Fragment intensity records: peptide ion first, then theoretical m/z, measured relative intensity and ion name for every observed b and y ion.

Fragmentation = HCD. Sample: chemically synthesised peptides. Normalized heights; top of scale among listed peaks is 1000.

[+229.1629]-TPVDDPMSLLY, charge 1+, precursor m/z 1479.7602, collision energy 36
331.218 <600> = b1
527.339 <120> = b3
642.366 <490> = b4
757.393 <1000> = b5
854.446 <40> = b6
985.486 <90> = b7
1072.518 <150> = b8
1185.602 <60> = b9

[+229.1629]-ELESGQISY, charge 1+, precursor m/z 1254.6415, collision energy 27
359.213 <140> = b1
472.297 <170> = b2
601.339 <470> = b3
688.371 <250> = b4
745.393 <190> = b5
873.452 <970> = b6
896.436 <30> = y8
986.536 <1000> = b7
1073.568 <460> = b8

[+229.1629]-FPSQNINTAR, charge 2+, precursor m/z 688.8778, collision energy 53
175.119 <930> = y1
246.156 <230> = y2
347.204 <90> = y3
377.239 <1000> = b1
452.236 <30> = y8++
461.247 <60> = y4
474.291 <70> = b2
561.323 <150> = b3
574.331 <40> = y5
688.374 <30> = y6
689.382 <110> = b4
803.425 <90> = b5
903.464 <20> = y8
1000.517 <20> = y9

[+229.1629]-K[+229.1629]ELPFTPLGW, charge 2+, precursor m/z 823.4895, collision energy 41
205.097 <180> = y1
262.119 <240> = y2
375.203 <70> = y3
472.255 <190> = y4
537.342 <750> = b5++
573.303 <20> = y5
587.428 <390> = b1
587.865 <480> = b6++
636.392 <50> = b7++
692.934 <20> = b8++
716.471 <1000> = b2
829.555 <700> = b3
926.608 <110> = b4
1073.676 <260> = b5
1174.724 <120> = b6

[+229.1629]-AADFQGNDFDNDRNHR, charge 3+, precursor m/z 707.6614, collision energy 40
175.119 <680> = y1
291.665 <260> = y4++
301.207 <180> = b1
312.178 <110> = y2
372.244 <140> = b2
406.200 <280> = y6++
426.221 <150> = y3
463.713 <30> = y7++
487.271 <1000> = b3
537.247 <220> = y8++
582.322 <60> = y4
594.761 <20> = y9++
634.340 <280> = b4
762.398 <120> = b5
811.392 <40> = y6
817.856 <100> = y13++
819.420 <90> = b6
848.382 <20> = b13++
875.370 <30> = y14++
910.888 <20> = y15++
933.463 <40> = b7
973.933 <30> = b15++
1048.490 <140> = b8
1310.585 <40> = b10
1539.655 <20> = b12

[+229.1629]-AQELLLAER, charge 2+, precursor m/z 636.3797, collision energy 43
175.119 <1000> = y1
301.207 <320> = b1
304.162 <80> = y2
375.199 <130> = y3
429.266 <250> = b2
488.283 <120> = y4
558.308 <860> = b3
601.367 <100> = y5
671.393 <820> = b4
714.451 <180> = y6
784.477 <510> = b5
843.493 <60> = y7
897.561 <130> = b6
968.598 <40> = b7
971.552 <70> = y8

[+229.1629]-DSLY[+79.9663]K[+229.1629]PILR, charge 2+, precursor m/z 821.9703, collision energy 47
175.119 <1000> = y1
288.203 <350> = y2
345.197 <710> = b1
432.229 <410> = b2
498.340 <370> = y4
545.313 <490> = b3
573.304 <90> = b5++
788.343 <140> = b4
855.598 <70> = y5

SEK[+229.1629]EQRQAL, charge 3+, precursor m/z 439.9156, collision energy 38
132.102 <430> = y1
217.082 <690> = b2
487.299 <870> = y4
494.275 <780> = b6++
551.333 <1000> = y7++
558.304 <390> = b7++
574.340 <320> = b3
615.357 <550> = y5
744.400 <370> = y6

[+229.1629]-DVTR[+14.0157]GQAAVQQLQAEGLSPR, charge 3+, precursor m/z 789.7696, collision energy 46
175.119 <580> = y1
272.172 <610> = y2
345.197 <790> = b1
359.204 <390> = y3
444.266 <440> = b2
450.759 <130> = b6++
472.288 <430> = y4
486.277 <420> = b7++
521.796 <720> = b8++
529.309 <1000> = y5
545.313 <360> = b3
571.330 <750> = b9++
635.359 <900> = b10++
658.352 <270> = y6
699.389 <560> = b11++
715.430 <150> = b4
729.389 <500> = y7
755.931 <120> = b12++
857.448 <360> = y8
970.532 <270> = y9
971.547 <210> = b7
1042.584 <140> = b8
1098.590 <200> = y10
1141.653 <140> = b9
1226.649 <150> = y11
1269.711 <130> = b10
1325.717 <130> = y12

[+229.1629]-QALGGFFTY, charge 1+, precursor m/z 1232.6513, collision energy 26
358.229 <350> = b1
429.266 <440> = b2
430.197 <10> = y3
542.350 <790> = b3
599.371 <380> = b4
656.393 <380> = b5
803.461 <980> = b6
804.393 <50> = y7
875.430 <80> = y8
950.530 <1000> = b7
1051.577 <950> = b8

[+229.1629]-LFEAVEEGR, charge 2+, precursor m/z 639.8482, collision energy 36
175.119 <350> = y1
232.140 <1000> = y2
343.254 <620> = b1
361.183 <590> = y3
490.226 <90> = y4
490.323 <260> = b2
589.294 <100> = y5
619.365 <620> = b3
660.331 <520> = y6
690.402 <920> = b4
918.513 <750> = b6
936.442 <840> = y8
1047.556 <400> = b7
1104.578 <230> = b8